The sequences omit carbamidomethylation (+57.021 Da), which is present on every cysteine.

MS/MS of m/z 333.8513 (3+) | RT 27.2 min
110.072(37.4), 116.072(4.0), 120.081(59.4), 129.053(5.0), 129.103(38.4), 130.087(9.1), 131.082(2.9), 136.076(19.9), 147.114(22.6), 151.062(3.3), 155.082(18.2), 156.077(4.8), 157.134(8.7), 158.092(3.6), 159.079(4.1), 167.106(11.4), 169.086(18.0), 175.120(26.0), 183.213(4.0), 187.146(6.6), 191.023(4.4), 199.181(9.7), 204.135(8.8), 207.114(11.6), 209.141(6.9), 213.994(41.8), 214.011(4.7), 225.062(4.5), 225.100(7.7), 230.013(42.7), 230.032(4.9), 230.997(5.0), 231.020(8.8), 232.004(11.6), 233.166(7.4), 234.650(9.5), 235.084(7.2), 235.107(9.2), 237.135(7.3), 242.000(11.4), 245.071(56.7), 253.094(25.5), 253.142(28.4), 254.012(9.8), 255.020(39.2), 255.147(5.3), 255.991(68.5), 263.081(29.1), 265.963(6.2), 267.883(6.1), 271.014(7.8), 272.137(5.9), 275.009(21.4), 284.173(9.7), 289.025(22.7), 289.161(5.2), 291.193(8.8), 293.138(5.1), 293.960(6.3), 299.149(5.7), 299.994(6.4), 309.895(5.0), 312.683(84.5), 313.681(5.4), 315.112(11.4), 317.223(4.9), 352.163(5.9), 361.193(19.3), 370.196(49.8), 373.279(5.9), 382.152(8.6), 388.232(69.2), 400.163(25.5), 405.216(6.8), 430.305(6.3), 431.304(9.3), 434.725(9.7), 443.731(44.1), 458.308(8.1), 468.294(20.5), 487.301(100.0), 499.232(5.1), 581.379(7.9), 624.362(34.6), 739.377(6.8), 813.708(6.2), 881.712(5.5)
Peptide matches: {"LFDHVVNR": "99%"}
Mods: none | Molecular formula: C45H70N14O12 | Theoretical neutral mass: 998.5298 Da | Precursor error: +2.3 ppm | Intensity explained: 41% | Backbone bonds with an ion: 7 of 7 | Protein: Unconventional myosin-VI (MYO6, Q9UM54) | Location: 431-438 | Neutral mass: 998.532 Da
Peak assignments: [(175.120, "y1"), (289.161, "y2"), (388.232, "y3"), (487.301, "y4"), (624.362, "y5"), (312.683, "y5 2+"), (739.377, "y6"), (370.196, "y6 2+"), (443.731, "y7 2+"), (158.092, "y1-NH3"), (272.137, "y2-NH3"), (361.193, "y6-H2O 2+"), (434.725, "y7-H2O 2+"), (233.166, "a2"), (352.163, "int. DHV"), (400.163, "int. FDH"), (499.232, "int. FDHV"), (110.072, "Imm-H"), (120.081, "Imm-F")]

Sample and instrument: The sample analysed here came from Homo sapiens. Fragmentation method: HCD.